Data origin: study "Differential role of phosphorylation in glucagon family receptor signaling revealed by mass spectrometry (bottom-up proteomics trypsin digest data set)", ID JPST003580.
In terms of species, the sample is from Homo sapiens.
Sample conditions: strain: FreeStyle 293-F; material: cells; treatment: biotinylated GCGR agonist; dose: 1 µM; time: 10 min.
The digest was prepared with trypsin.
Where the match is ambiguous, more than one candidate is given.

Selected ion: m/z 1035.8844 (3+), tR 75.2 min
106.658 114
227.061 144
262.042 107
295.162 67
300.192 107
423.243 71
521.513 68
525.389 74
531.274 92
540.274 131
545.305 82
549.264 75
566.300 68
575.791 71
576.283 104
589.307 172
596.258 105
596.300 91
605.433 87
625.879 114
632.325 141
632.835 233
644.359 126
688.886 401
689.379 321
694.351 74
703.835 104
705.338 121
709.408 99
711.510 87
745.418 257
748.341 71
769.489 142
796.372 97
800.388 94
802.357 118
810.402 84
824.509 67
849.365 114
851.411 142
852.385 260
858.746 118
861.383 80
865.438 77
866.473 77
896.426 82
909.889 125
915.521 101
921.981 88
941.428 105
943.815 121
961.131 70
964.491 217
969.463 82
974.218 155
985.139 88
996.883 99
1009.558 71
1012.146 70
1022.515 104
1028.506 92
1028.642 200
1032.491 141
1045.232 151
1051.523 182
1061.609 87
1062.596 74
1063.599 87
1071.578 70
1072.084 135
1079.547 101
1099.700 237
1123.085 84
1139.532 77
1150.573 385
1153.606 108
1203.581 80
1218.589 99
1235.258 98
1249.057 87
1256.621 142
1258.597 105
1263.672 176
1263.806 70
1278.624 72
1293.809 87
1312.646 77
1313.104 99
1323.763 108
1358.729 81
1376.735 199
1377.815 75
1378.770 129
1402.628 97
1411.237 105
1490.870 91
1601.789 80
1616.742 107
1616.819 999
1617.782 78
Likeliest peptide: VISMYAETAIALLLPQLEQGLFDDLWR
P(correct): 90%
Mods: none | Mass error: +1.8 ppm | Explained intensity: 25% | Bonds covered: 10 of 26 | Measured neutral mass: 3104.631 Da
Peak assignments:
mz,ion
589.307,y4+
295.162,y4++
851.411,y6+
964.491,y7+
1278.624,y10+
1616.819,y13+
865.438,y14++
921.981,y15++
300.192,b3+
1079.547,b10+
1150.573,b11+
1263.672,b12+
1376.735,b13+
800.388,y13-NH3++
1061.609,y18-H2O++
576.283,b5-H2O+
1358.729,b13-H2O+